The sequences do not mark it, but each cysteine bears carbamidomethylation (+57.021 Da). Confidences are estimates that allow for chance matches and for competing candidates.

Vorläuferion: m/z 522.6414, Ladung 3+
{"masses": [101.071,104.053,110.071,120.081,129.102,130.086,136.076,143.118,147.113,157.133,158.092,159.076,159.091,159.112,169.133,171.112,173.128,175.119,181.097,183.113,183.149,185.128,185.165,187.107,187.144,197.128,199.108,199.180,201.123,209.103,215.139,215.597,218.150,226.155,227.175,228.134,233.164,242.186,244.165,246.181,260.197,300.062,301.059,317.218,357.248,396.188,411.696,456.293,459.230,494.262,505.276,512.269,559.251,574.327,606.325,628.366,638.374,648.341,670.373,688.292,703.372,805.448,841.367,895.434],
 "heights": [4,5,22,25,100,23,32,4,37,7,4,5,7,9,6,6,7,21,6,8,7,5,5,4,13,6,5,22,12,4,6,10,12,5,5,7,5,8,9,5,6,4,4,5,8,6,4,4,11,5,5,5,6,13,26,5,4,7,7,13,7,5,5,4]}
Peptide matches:
1) ILKPTAHIM(+15.99)VEVAK (90%)
Mass error: +0.8 ppm
Intensity explained: 48%
Fragment annotation: y1-H2O = 129.102, y1 = 147.113, y11²⁺ = 606.325, y1-NH3 = 130.086, a2 = 199.180, imm. H = 110.071, y11-CH4SO²⁺ = 574.327, y2 = 218.150, y2-NH3 = 201.123, y3²⁺ = 159.112, y12²⁺ = 670.373, b3-H2O²⁺ = 169.133, b2 = 227.175, y3 = 317.218, y6-CH4SO = 628.366, y7 = 805.448, imm. M = 104.053, y12-CH4SO²⁺ = 638.374

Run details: Recorded for this sample: organism: microbial mat metagenome (Epsilon- and Gammaproteobacteria); material: filamentous microbial biofilm; setting: shallow-water marine gas vent, about 3 m depth; extract: total protein, Laemmli buffer and urea, in-gel trypsin digest; method: label-free nanoLC-MS/MS, C18, Q Exactive HF, data-dependent acquisition. Protease used: trypsin.